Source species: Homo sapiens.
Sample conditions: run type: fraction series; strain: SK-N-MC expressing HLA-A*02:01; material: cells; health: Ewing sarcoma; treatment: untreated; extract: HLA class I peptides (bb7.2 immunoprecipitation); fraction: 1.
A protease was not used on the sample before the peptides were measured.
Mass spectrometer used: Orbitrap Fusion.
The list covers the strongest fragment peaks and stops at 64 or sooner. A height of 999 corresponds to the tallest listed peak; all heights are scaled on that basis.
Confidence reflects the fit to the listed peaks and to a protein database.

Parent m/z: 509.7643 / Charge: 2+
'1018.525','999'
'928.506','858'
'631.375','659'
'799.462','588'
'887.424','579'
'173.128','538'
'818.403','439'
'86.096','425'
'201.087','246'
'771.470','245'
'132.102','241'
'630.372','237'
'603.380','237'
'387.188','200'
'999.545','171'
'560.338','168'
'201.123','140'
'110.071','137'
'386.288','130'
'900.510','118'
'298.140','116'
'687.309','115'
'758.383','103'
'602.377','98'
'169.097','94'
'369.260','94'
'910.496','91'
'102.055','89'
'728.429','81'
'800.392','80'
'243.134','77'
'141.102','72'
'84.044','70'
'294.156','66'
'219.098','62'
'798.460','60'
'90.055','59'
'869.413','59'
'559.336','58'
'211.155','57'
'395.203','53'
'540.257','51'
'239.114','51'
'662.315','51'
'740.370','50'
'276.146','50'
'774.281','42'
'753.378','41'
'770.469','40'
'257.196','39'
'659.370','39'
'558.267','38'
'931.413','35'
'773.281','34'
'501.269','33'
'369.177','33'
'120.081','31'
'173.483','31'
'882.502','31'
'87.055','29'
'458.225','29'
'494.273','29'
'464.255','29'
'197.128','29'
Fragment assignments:
y1	132.10
y5	662.32
y7	818.40
b2	201.12
b5	494.27
b7	758.38
b8	887.42
y2-18	243.13
y7-18	800.39
b7-18	740.37
b8-18	869.41
a2	173.13
prec	1018.53
internal-GVH	294.16
internal-GVHT	395.20
immonium E-18	84.04
immonium L/I	86.10
immonium E	102.06
immonium H	110.07
Sequence: SLGVHTYEL
Assignment confidence: very strong
Mods: none
Calculated monoisotopic mass: 1017.5131 Da
Error: +0.9 ppm
Share of listed intensity explained: 43%
Backbone bonds with an ion: 5 of 8
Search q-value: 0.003
Protein match: Cathepsin K (CTSK, P43235)
Stretches of unproven order: S1-L2, G3-V4, T6-Y7